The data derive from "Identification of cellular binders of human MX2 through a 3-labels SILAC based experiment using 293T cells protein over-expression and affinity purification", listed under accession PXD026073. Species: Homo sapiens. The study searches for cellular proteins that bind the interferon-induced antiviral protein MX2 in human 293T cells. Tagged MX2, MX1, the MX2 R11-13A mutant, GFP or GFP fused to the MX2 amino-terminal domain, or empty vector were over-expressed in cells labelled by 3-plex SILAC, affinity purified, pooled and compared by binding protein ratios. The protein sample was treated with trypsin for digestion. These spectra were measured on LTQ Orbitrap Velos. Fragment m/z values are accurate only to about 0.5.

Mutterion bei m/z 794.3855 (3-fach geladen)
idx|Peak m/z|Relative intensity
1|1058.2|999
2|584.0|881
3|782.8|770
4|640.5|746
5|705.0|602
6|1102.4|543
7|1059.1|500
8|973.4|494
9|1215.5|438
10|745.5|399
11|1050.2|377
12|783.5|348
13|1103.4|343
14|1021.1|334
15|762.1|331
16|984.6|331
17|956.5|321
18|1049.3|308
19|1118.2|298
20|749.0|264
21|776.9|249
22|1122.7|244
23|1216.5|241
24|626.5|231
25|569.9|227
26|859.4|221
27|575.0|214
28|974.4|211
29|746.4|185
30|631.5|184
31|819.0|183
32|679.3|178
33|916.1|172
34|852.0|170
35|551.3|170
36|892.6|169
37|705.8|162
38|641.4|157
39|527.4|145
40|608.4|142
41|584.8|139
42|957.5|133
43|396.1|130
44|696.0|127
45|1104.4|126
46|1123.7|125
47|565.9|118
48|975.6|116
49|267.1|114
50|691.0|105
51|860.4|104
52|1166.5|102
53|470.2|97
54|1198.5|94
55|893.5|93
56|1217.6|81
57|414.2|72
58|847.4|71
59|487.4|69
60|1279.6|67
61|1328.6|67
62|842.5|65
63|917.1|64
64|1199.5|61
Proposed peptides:
- HEFHKWSTIIENNFQEGHK	high, 99%
Formula: C108H153N31O31
Calculated monoisotopic mass: 2380.1349 Da
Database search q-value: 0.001
Protein: Interferon-induced GTP-binding protein Mx1 (MX1, P20591)
Residues: 409-427
Organism: Homo sapiens
Residues the ladder does not order: W6-T8
Annotated peaks:
- 1058.2: y17++
- 584.0: b9++
- 640.5: b10++
- 705.0: b11++
- 1102.4: y9
- 973.4: y8
- 1215.5: y10
- 745.5: y6
- 1103.4: y9 13C
- 1021.1: b16++
- 762.1: b12++
- 984.6: y16++
- 956.5: b15++
- 1049.3: b17++
- 1118.2: b18++
- 749.0: y18+++
- 1122.7: y18++
- 1216.5: y10 13C
- 859.4: y7
- 575.0: b9-H2O++
- 974.4: y8 13C
- 746.4: y6 13C
- 631.5: b10-H2O++
- 819.0: b13++
- 679.3: b5
- 916.1: y15++
- 852.0: y14++
- 551.3: b4
- 892.6: b14++
- 527.4: b8++
- 608.4: y10++
- 396.1: b3-H2O
- 696.0: b11-H2O++
- 267.1: b2
- 860.4: y7 13C
- 1166.5: b9
- 470.2: y4
- 1198.5: y10-NH3
- 414.2: b3
- 847.4: b6-H2O
- 487.4: y8++
- 1279.6: b10
- 1328.6: y11
- 842.5: y7-NH3
- 1199.5: y10-NH3 13C